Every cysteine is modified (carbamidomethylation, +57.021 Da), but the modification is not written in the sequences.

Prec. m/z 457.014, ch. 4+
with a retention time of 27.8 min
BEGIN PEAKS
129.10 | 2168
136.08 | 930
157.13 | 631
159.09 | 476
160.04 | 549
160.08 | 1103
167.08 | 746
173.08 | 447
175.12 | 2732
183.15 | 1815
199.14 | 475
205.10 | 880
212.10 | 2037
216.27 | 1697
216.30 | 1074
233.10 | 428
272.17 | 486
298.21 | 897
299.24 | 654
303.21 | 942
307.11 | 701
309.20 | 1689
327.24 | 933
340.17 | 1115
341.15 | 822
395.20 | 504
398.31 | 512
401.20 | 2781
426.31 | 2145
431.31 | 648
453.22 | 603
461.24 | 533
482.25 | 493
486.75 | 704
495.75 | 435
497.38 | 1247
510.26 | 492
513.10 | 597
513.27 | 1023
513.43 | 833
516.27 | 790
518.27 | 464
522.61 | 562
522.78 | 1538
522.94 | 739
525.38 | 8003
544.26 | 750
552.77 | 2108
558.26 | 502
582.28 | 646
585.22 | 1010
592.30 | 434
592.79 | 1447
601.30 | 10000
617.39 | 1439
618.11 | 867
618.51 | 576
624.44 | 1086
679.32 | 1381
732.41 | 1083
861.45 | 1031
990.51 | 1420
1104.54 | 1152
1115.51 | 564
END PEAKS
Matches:
1. KVVVVVPNEEDWKKR (99%)
Modified residues: none
Formula: C83H137N23O23
Matched intensity: 64%
Bonds covered: 12 of 14
Protein: Heterogeneous nuclear ribonucleoprotein U-like protein 2 (HNRNPUL2, Q1KMD3)
Position in protein: 558-572
Taxon: Homo sapiens
Precursor neutral mass: 1824.027 Da
Ion assignments: y1 (175.12), y2 (303.21), y3 (431.31), y4 (617.39), y4++ (309.20), y5 (732.41), y6 (861.45), y7 (990.51), y7++ (495.75), y8 (1104.54), y8++ (552.77), y9++ (601.30), y9+++ (401.20), b3 (327.24), b4 (426.31), b5 (525.38), b6 (624.44), y7-H2O++ (486.75), y8-NH3++ (544.26), y9-H2O++ (592.30), y9-NH3++ (592.79), a3 (299.24), a4 (398.31), a5 (497.38), int(VV) (199.14), int(PN) (212.10), int(VVV) (298.21), int(PNE) (341.15), int(PNEED) (585.22), imm(W) (159.09)

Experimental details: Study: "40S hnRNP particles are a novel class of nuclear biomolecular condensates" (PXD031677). The sample comes from Homo sapiens. For digestion, trypsin was used.